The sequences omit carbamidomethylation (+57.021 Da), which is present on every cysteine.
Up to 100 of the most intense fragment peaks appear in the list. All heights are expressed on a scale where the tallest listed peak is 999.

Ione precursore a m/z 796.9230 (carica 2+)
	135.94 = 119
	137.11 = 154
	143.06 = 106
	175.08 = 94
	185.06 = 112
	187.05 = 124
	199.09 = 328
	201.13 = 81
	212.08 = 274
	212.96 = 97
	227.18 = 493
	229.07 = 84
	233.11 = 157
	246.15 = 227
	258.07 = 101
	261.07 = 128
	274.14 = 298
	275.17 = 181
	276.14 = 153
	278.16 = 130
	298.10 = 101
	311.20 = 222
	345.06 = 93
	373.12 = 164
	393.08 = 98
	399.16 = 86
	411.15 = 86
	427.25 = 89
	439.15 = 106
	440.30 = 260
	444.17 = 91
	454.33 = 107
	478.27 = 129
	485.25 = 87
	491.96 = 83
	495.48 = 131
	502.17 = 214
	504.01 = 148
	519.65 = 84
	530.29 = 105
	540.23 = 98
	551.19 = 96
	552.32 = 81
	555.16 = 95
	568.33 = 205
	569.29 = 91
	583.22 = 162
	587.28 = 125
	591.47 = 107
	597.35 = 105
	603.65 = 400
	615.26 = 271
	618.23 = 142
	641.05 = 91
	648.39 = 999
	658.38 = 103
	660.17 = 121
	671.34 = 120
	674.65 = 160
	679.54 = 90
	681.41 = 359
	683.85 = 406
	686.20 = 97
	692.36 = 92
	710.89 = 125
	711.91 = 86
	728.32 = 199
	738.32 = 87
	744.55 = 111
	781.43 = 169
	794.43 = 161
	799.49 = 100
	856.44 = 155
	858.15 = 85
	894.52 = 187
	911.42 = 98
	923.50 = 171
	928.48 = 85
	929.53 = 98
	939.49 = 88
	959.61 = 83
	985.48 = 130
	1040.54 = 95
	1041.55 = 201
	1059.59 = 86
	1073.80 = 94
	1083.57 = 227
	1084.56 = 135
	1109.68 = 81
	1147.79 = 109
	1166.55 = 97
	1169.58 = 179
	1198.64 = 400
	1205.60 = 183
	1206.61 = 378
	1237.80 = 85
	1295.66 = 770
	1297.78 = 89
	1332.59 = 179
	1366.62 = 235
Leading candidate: LLAPDCEIIQEVGK[Label:13C(6)15N(2)]
Est. probability: 99%
PTMs: a heavy SILAC label on K14; Monoisotopic mass: 1591.8371 Da; Mass error: -3.5 ppm; Share of listed intensity explained: 39%; Backbone bonds with an ion: 11 of 13; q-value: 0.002; Protein: Exosome complex component RRP40 (EXOSC3, Q9NQT5); Neutral mass: 1591.831 Da; Stretches of unproven order: G13-K14
Annotation: y1-H2O = 137.11 | a2 = 199.09 | y2 = 212.08 | b2 = 227.18 | b3 = 298.10 | y3 = 311.20 | y4 = 440.30 | y5 = 568.33 | y5 M+1 = 569.29 | y11^2 = 648.39 | y6 = 681.41 | y12^2 = 683.85 | b7-H2O = 781.43 | y7 = 794.43 | b8-H2O = 894.52 | y8 = 923.50 | y9 = 1083.57 | y9 M+1 = 1084.56 | y10 = 1198.64 | y11 = 1295.66 | y12 = 1366.62

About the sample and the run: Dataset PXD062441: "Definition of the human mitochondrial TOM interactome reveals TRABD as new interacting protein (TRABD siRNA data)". Origin (species): Homo sapiens. Sample details: strain: HEK293 Flp-In T-REx; material: whole cell lysate; medium: SILAC DMEM high glucose with 10% dialyzed FBS; time: 72 h after siRNA transfection; silac mix: TRABD siRNA versus non-targeting siRNA. The protease here was trypsin. Instrument: Orbitrap Ascend (fragmentation by HCD). Low-resolution MS/MS; allow 0.5 m/z on fragment masses.